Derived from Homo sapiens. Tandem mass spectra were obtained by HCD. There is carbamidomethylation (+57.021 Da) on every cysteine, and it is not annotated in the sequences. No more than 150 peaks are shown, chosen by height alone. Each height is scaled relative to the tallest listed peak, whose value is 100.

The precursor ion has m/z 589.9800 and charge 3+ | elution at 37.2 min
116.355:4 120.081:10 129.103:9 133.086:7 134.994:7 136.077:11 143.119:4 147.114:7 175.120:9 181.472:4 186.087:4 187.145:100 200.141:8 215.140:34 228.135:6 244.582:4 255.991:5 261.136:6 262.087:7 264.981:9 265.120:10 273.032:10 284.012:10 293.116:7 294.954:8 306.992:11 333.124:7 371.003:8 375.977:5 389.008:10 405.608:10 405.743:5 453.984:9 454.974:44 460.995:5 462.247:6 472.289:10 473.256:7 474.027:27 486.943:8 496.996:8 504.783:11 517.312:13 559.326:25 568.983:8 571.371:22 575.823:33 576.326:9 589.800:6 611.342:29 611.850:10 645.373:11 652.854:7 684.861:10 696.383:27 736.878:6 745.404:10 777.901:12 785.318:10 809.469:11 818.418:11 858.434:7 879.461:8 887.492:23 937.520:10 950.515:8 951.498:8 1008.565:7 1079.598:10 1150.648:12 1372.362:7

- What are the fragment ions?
  175.120 = y1; 186.087 = internal AN; 187.145 = a2; 215.140 = b2; 228.135 = y4-NH3^2; 262.087 = internal NM(+15.99); 333.124 = internal ANM(+15.99); 472.289 = y4; 504.783 = y9^2; 559.326 = y5; 575.823 = y11^2; 576.326 = y11^2+i; 611.342 = y12^2; 684.861 = y13^2; 696.383 = y6; 809.469 = y7; 937.520 = y8; 1008.565 = y9; 1079.598 = y10; 1150.648 = y11

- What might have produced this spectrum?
  - TIANM(+15.99)AAAAQIHSPLSR (firm, 99%)

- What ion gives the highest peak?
  The ion at m/z 187.145 is a2, corresponding to the first 2 residues (TI), charge 1+, minus CO.

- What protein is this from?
  Dachshund homolog 2 (DACH2, Q96NX9), residues 345 to 361.

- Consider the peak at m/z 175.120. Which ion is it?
  At m/z 175.120 the ion is y1, which denotes the last residue (R), charge 1+.

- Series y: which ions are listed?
  y1, y4, y5, y6, y7, y8, y9, y10, y11, y12 and y13.